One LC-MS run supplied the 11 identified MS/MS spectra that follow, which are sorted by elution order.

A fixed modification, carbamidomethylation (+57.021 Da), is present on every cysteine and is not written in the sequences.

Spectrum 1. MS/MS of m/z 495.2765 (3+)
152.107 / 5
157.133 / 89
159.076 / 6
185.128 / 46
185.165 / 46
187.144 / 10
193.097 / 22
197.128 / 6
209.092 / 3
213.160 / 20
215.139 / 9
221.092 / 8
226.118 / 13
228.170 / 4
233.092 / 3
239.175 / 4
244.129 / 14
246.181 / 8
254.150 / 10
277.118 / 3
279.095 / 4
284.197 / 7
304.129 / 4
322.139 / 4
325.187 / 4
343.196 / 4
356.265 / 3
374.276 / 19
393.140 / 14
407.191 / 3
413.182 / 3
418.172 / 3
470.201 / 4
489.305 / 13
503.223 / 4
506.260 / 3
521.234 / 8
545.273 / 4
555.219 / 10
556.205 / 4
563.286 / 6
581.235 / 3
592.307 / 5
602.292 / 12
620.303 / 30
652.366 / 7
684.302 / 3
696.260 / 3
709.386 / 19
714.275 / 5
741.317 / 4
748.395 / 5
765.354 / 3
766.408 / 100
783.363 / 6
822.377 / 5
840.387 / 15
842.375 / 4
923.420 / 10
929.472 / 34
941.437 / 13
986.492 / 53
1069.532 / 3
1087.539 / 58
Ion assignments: 157.133 (a(2)), 159.076 (int(TG)), 185.128 (b(2)), 185.165 (int(LV-CO)), 187.144 (int(LT-CO)), 193.097 (int(GY-CO)), 197.128 (int(LT-H2O)), 213.160 (int(LV)), 215.139 (int(LT)), 221.092 (int(GY)), 228.170 (y(2)-H2O), 244.129 (int(DK)), 246.181 (y(2)), 279.095 (int(YD)), 284.197 (b(3)), 304.129 (int(TGY-H2O)), 322.139 (int(TGY)), 343.196 (int(DKV)), 356.265 (y(3)-H2O), 374.276 (y(3)), 393.140 (int(GGYD)), 407.191 (int(YDK)), 489.305 (y(4)), 506.260 (int(YDKV)), 592.307 (y(11)-NH3^2+), 652.366 (y(5)), 709.386 (y(6)), 748.395 (y(7)-H2O), 766.408 (y(7)), 929.472 (y(8)), 986.492 (y(9)), 1069.532 (y(10)-H2O), 1087.539 (y(10))
Proposed sequence: ALVLTGYGGYDKVK, probability 0.99
Mods: none | Elemental formula: C69H110N16O20 | Bonds covered: 11 of 13

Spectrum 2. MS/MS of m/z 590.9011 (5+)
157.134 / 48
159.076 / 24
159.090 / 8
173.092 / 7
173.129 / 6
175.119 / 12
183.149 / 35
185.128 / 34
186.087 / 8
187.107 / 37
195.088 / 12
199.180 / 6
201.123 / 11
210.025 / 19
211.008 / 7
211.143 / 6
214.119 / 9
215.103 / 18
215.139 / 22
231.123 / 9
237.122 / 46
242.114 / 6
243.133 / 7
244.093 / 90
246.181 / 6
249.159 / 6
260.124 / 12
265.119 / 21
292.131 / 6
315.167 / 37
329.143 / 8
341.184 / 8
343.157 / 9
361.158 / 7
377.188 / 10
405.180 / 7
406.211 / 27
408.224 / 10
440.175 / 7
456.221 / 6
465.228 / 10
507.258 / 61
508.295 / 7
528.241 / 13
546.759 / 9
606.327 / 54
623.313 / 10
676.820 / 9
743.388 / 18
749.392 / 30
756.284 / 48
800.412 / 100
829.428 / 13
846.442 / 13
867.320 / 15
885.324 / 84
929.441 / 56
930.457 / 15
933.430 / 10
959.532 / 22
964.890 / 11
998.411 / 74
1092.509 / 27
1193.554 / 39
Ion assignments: 242.114 (int(SAT-H2O)), 244.093 (b(3)), 246.181 (y(2)), 260.124 (int(SAT)), 315.167 (a(4)), 329.143 (int(DVN)), 341.184 (int(PDK)), 343.157 (b(4)), 406.211 (y(3)), 440.175 (b(5)-NH3), 456.221 (y(8)-H2O^2+), 465.228 (y(8)^2+), 507.258 (y(4)), 528.241 (b(6)), 546.759 (y(9)^2+), 606.327 (y(5)), 743.388 (y(6)), 800.412 (y(7)), 829.428 (y(15)-NH3^2+), 929.441 (y(8)), 1092.509 (y(9)), 1193.554 (y(10))
Proposed sequence: GADVNAPDKHGITPLLSATYEGHVTCVK, probability 0.90
Mods: only the fixed ones | Elemental formula: C128H204N36O42S | Bonds covered: 12 of 27

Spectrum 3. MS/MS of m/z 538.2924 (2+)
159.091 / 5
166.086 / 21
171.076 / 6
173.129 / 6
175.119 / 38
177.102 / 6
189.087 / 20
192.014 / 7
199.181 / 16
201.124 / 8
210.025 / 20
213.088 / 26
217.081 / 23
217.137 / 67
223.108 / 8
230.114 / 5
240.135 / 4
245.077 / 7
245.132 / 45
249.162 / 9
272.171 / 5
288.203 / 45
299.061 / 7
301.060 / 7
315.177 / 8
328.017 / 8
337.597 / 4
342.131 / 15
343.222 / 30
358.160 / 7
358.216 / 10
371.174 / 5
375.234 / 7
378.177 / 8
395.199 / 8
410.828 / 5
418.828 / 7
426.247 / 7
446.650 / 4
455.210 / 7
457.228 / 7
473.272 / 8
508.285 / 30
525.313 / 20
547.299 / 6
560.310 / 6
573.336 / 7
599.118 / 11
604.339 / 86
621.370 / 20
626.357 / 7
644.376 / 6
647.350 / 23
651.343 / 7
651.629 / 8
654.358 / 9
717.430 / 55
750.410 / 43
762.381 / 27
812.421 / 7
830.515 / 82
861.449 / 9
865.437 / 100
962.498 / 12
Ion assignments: 175.119 (y(1)), 358.160 (int(DEL)), 378.177 (y(3)-NH3), 395.199 (y(3)), 455.210 (b(4)), 508.285 (y(4)), 604.339 (y(5)-NH3), 621.370 (y(5)), 750.410 (y(6)), 865.437 (y(7)), 962.498 (y(8))
Proposed sequence: LPDELLYGR, probability 0.99
Mods: none | Elemental formula: C49H78N12O15 | Bonds covered: 7 of 8

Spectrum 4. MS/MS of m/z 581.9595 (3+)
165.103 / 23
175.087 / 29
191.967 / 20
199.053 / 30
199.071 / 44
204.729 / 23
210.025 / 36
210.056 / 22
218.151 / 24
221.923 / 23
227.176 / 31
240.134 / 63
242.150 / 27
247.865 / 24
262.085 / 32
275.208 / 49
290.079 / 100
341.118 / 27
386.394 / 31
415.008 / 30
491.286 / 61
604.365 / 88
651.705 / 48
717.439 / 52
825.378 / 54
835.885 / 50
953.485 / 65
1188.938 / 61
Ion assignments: 262.085 (a(2)), 275.208 (y(2)), 290.079 (b(2)), 491.286 (y(4)), 604.365 (y(5)), 717.439 (y(6))
Proposed sequence: CEFQDAYLLLSEKK, probability 0.90
Mods: only the fixed ones | Elemental formula: C78H122N18O25S | Bonds covered: 5 of 13

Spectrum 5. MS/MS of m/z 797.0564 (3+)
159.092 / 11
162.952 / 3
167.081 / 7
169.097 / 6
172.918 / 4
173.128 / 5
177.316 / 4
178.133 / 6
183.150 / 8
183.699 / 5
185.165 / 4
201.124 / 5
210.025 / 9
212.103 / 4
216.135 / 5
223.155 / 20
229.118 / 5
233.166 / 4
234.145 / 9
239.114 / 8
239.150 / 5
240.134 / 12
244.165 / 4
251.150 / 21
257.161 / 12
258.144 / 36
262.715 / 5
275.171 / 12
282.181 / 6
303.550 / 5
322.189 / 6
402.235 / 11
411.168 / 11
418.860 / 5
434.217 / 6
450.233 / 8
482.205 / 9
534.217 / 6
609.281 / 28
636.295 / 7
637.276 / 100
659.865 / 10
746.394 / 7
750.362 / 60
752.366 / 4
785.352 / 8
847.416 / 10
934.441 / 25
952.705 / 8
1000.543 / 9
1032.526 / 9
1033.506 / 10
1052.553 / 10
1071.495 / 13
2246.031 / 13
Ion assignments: 159.092 (immonium W), 223.155 (int(HL-CO)), 239.114 (int(TH)), 251.150 (int(HL)), 257.161 (y(2)-H2O), 258.144 (y(2)-NH3), 275.171 (y(2)), 282.181 (int(PLA)), 322.189 (int(AHL)), 411.168 (b(4)-H2O), 482.205 (b(5)-H2O), 609.281 (a(6)), 637.276 (b(6)), 750.362 (b(7)), 847.416 (b(8)), 934.441 (y(8)), 1071.495 (y(9))
Proposed sequence: (pyro)-QMVSAHLPLAWTHSSQLEDQK, probability 0.90
Mods: cyclisation to pyroglutamate on the N-terminus | Elemental formula: C105H161N29O33S | Bonds covered: 6 of 20

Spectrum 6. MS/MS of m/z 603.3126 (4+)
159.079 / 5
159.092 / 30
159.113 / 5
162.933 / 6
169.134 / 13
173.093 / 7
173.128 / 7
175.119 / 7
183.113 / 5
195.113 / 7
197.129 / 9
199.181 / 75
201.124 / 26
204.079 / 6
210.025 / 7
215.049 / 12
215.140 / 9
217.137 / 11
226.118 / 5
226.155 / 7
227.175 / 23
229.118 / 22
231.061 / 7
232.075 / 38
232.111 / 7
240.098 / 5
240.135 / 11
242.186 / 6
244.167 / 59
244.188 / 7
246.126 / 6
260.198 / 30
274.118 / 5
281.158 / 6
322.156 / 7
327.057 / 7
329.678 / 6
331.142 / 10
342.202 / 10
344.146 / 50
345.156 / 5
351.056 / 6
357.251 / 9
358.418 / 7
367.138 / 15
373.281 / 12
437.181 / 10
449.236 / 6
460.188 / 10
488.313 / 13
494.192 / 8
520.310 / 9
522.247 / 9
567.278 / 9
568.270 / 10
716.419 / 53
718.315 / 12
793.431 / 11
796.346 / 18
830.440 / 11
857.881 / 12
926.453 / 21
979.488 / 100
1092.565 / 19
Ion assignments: 204.079 (a(2)), 232.075 (b(2)), 242.186 (y(2)-H2O), 260.198 (y(2)), 331.142 (b(3)), 342.202 (int(DIL)), 344.146 (int(LDD)), 367.138 (int(HGGD)), 373.281 (y(3)), 488.313 (y(4)), 567.278 (b(5)), 568.270 (b(11)-NH3^2+), 716.419 (y(6)), 796.346 (b(8))
Proposed sequence: ACVVHGGDLKDLTAEQLDDILK, probability 0.90
Mods: only the fixed ones | Elemental formula: C103H172N28O36S | Bonds covered: 8 of 21

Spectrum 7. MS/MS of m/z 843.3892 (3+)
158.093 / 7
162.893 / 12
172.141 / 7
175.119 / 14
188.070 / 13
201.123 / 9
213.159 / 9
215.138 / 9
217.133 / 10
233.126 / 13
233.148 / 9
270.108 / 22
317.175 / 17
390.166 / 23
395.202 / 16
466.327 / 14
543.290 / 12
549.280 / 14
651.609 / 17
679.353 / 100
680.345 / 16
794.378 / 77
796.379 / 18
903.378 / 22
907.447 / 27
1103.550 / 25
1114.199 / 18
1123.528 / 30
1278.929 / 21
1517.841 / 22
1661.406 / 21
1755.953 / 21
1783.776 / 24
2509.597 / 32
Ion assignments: 158.093 (y(1)-NH3), 175.119 (y(1)), 215.138 (int(LT)), 390.166 (int(PYE)), 395.202 (y(3)), 679.353 (y(6)), 794.378 (y(7)), 903.378 (b(8)), 907.447 (y(8)), 1123.528 (y(10))
Proposed sequence: KEDGWATDPYELTDIDGNLYGR, probability 0.90
Mods: none | Elemental formula: C111H162N28O40 | Bonds covered: 7 of 21

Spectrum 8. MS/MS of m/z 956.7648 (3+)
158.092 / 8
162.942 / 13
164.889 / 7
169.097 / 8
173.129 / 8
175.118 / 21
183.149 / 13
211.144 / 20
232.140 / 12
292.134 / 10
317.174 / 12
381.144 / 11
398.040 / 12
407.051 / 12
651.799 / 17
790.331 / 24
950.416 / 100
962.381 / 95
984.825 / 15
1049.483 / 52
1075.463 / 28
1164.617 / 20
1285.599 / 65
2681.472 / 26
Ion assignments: 158.092 (y(1)-NH3), 175.118 (y(1)), 183.149 (int(PL-CO)), 211.144 (int(PL)), 790.331 (y(6)), 950.416 (b(8)), 962.381 (y(8)), 1049.483 (b(9)), 1075.463 (y(9)), 1285.599 (y(11))
Proposed sequence: DGRDYITEVVGCSMPLIGDQQDEDR, probability 0.90
Mods: only the fixed ones | Elemental formula: C117H186N34O46S2 | Bonds covered: 7 of 24

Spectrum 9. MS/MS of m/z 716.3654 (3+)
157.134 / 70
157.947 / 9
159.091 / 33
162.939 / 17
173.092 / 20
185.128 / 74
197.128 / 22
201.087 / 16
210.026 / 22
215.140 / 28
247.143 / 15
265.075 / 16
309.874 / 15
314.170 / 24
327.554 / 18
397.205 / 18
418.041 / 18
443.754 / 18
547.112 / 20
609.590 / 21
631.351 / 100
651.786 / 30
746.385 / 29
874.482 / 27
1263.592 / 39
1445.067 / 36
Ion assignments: 157.134 (a(2)), 159.091 (immonium W), 173.092 (int(TA)), 185.128 (b(2)), 197.128 (int(IT-H2O)), 201.087 (int(AE)), 215.140 (int(IT)), 314.170 (b(3)), 631.351 (y(5)), 746.385 (y(6)), 874.482 (y(7)), 1263.592 (y(10))
Proposed sequence: LAEITAVWEEMKDTLQNR, probability 0.90
Mods: none | Elemental formula: C93H151N25O31S | Bonds covered: 6 of 17

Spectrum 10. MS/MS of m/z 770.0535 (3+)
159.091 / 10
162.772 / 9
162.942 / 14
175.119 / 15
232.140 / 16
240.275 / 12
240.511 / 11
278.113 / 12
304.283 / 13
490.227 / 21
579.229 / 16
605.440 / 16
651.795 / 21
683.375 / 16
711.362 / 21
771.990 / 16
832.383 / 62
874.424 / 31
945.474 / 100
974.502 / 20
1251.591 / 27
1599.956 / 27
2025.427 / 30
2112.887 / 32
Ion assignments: 175.119 (y(1)), 232.140 (y(2)), 278.113 (int(YN)), 490.227 (y(4)), 711.362 (b(5)), 832.383 (y(8)), 874.424 (b(6)), 945.474 (y(9))
Proposed sequence: RFFPYYVYNIIGGLDEEGR, probability 0.90
Mods: none | Elemental formula: C109H154N26O30 | Bonds covered: 7 of 18

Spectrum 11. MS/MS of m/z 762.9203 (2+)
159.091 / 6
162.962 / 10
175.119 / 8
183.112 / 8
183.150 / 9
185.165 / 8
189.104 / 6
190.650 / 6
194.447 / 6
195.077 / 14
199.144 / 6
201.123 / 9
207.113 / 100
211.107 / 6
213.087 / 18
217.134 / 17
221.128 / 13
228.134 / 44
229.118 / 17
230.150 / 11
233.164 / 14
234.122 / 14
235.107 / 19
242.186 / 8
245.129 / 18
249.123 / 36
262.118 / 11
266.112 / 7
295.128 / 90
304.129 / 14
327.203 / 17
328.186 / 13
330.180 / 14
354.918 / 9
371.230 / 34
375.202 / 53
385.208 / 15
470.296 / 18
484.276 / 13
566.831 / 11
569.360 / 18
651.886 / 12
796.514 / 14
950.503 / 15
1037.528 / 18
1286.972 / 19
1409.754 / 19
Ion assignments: 242.186 (b(2)), 295.128 (y(2)), 327.203 (int(VLN)), 328.186 (int(EVV)), 371.230 (b(3)), 375.202 (int(LNF)), 470.296 (b(4)), 569.360 (b(5)), 1037.528 (y(9)-H2O)
Proposed sequence: LKEVVLNFLSSFE, probability 0.90
Mods: none | Elemental formula: C72H113N15O21 | Bonds covered: 5 of 12

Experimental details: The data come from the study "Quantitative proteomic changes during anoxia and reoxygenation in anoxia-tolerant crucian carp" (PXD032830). The study asks how the proteome of the anoxia-tolerant crucian carp responds to anoxia and reoxygenation. Brain, heart and liver from fish kept in normoxia, five days of anoxia, or five days of anoxia plus one day of reoxygenation (six fish per group) were analysed by label-free proteomics. Protease: trypsin. Instrument = Q Exactive.